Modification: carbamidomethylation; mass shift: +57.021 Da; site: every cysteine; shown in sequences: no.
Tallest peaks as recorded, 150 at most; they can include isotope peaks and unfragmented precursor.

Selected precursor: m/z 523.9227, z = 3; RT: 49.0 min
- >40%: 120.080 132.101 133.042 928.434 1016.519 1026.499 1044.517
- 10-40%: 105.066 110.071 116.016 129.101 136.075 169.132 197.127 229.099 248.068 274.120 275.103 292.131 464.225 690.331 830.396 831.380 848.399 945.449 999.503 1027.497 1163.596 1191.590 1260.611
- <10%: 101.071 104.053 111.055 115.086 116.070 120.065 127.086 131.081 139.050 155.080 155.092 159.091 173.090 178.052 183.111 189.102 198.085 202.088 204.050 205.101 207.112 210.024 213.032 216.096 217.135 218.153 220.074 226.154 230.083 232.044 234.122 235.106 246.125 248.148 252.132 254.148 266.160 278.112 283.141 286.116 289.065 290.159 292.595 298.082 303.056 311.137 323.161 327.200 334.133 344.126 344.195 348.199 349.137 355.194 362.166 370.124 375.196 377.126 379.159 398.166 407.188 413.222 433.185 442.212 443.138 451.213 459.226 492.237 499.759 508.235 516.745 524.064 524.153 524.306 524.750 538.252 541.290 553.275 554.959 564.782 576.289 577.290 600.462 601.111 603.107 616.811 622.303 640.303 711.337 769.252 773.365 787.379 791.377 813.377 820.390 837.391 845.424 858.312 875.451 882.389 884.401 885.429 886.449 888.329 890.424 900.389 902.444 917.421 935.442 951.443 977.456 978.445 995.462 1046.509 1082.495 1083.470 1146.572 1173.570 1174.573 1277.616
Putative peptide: HKFYNTGPVFSCL (98%)
Modified residues: only the fixed ones; Formula: C73H104N18O19S; Explained intensity: 69%; From protein: Urocortin-3 (Ucn3, Q924A4); Position in protein: 24-36; Organism: Mus musculus; Order taken from the database: H1-K2
Interpreted peaks: 110.07 = immonium H | 120.08 = immonium F | 127.09 = GP-CO internal | 132.10 = y1 | 133.04 = immonium C(cam) | 136.08 = immonium Y | 155.08 = GP internal | 169.13 = PV-CO internal | 197.13 = PV internal | 198.09 = NT-H2O internal | 207.11 = FS-CO internal | 216.10 = NT internal | 220.07 = SC-CO internal | 235.11 = FS internal | 248.07 = SC internal | 248.15 = b2-H2O | 254.15 = GPV internal | 266.16 = b2 | 274.12 = y2-H2O | 278.11 = YN internal | 283.14 = FY-CO internal | 292.13 = y2 | 311.14 = FY internal | 344.20 = PVF internal | 355.19 = TGPV internal | 379.16 = y3 | 413.22 = b3 | 464.23 = b8-H2O++ | 553.28 = KFYN internal | 576.29 = b4 | 577.29 = b4 iso1 | 690.33 = b5 | 773.37 = b6-H2O | 791.38 = b6 | 830.40 = b7-H2O | 831.38 = b7-NH3 | 848.40 = b7 | 928.43 = b8-NH3 | 945.45 = b8 | 1016.52 = a9 | 1026.50 = b9-H2O | 1027.50 = b9-H2O iso1 | 1044.52 = b9 | 1163.60 = a10 | 1173.57 = b10-H2O | 1174.57 = b10-H2O iso1 | 1191.59 = b10 | 1260.61 = b11-H2O

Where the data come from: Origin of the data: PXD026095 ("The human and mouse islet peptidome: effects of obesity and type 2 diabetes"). Species in the dataset: Homo sapiens and Mus musculus. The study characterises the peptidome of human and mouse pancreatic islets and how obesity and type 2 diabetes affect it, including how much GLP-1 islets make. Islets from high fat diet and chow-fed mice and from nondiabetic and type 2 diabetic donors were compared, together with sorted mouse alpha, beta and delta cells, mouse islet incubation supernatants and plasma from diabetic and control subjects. Protease digestion: not performed. Acquired on Q Exactive.